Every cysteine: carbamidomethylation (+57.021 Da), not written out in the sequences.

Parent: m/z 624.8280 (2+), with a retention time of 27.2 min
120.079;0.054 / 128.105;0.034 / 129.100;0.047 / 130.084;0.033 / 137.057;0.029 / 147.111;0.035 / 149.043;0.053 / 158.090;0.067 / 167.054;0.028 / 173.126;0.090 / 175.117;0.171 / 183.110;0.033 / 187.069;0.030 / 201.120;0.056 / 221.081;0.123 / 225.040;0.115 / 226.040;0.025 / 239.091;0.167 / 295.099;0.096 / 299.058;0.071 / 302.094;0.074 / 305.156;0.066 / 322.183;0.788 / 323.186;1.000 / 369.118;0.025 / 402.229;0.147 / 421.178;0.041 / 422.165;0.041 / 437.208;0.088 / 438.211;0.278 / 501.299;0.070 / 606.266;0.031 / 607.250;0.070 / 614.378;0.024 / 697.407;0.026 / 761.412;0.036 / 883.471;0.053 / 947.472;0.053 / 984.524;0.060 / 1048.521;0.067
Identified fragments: 129.100 [y(1)-H2O]; 130.084 [y(1)-NH3]; 147.111 [y(1)]; 173.126 [a(2)]; 183.110 [b(2)-H2O]; 201.120 [b(2)]; 402.229 [y(4)]; 501.299 [y(5)]; 614.378 [y(6)]; 761.412 [y(7)]; 883.471 [y(9)-CH4SO]; 947.472 [y(9)]; 984.524 [y(10)-CH4SO]; 1048.521 [y(10)]
Shortlist:
- VTTGEM[Oxidation]IVGPTK [probable]
Formula: C53H93N13O19S; Bonds covered: 7 of 11; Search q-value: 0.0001; Precursor neutral mass: 1247.641 Da

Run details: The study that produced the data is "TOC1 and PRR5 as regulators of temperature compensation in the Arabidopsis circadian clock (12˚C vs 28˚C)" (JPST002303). Biological source: Arabidopsis thaliana. Cleaved with trypsin. The instrument in this experiment was Orbitrap Exploris 480; ions were fragmented by HCD.